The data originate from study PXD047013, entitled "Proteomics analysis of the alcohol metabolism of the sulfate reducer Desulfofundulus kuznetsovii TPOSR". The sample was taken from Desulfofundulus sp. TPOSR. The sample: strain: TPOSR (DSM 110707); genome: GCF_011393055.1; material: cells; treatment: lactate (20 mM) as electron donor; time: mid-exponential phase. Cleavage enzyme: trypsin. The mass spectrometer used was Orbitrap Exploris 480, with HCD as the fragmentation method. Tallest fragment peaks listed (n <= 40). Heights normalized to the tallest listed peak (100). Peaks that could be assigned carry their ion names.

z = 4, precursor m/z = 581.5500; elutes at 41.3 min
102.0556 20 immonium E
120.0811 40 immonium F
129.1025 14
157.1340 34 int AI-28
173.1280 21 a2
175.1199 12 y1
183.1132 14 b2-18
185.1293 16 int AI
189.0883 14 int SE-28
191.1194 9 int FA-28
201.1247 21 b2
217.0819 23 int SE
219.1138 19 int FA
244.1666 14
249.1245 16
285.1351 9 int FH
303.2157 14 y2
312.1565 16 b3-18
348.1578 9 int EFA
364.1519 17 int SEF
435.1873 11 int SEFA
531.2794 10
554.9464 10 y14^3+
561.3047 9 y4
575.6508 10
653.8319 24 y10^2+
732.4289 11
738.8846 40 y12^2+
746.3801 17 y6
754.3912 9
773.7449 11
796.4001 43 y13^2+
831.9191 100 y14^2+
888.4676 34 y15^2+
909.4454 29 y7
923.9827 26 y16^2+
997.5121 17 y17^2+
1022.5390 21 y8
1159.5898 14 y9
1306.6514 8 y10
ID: LSEFAIADGIFHLYGQEEKR, probability 99%
PTMs: none | Formula: C106H159N27O32 | Calculated mass: 2322.1644 Da | Matched intensity: 88% | Bond coverage: 15 of 19 | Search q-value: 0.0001 | Protein match: non-specific serine/threonine protein kinase (SAMN02745219_01301, A0A1M6EVT3) | Position in protein: 168-187 | Order not shown by the fragments: L1-S2, G9-I10, G15-Q16